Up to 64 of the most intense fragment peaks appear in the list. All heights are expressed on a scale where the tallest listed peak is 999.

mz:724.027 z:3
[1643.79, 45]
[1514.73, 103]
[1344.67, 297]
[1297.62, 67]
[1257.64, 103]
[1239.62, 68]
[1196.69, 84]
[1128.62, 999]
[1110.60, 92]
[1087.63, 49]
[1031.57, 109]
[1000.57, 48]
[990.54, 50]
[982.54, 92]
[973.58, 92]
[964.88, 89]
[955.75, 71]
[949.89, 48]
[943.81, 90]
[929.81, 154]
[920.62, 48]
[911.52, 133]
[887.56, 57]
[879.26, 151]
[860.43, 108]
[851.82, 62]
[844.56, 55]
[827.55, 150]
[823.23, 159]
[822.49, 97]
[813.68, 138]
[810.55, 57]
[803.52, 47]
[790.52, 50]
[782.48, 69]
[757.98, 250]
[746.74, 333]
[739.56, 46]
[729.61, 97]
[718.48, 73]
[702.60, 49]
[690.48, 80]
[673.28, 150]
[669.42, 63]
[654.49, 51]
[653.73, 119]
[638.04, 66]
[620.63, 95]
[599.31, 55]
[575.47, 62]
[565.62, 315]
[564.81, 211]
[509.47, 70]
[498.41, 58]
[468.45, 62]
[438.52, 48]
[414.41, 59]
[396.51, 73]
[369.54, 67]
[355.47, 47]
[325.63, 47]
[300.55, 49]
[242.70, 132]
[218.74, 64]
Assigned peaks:
mz,ion
1128.62,y10+
1344.67,y12+
757.98,y14++
564.81,y10++
929.81,y17++
879.26,y16++
827.55,y7+
673.28,y12++ or y6-NH3+
813.68,y15-H2O++
1031.57,y9+
1257.64,y11+
1514.73,y14+
822.49,y15++
729.61,y13++
1110.60,y10-H2O+
964.88,y18++
1196.69,b13+
690.48,y6+
509.47,b6-H2O+
1239.62,y11-H2O+
575.47,y5+
920.62,y17-H2O++
1643.79,y15+
Candidate sequences:
* AGLATLEGLSEPGFHDDLEAK (confidence 99%)
Modified residues: none
Monoisotopic mass: 2169.0590 Da
Matched intensity: 52%
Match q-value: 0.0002
Neutral mass: 2169.059 Da
Order taken from the database: A1-L3, D17-K21

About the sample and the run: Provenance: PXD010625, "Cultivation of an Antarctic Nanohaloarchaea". The sample: run type: fraction series; organism: Candidatus Nanohaloarchaeum antarcticus with Halorubrum lacusprofundi (enrichment co-culture); material: cells (whole cell protein extract); extract: SDS-PAGE gel slice, in-gel trypsin digest; fraction: gel slice below 52 kDa. Digested with trypsin. The spectra were recorded on Orbitrap Fusion Lumos. The fragment scans are low resolution (about ±0.5 m/z).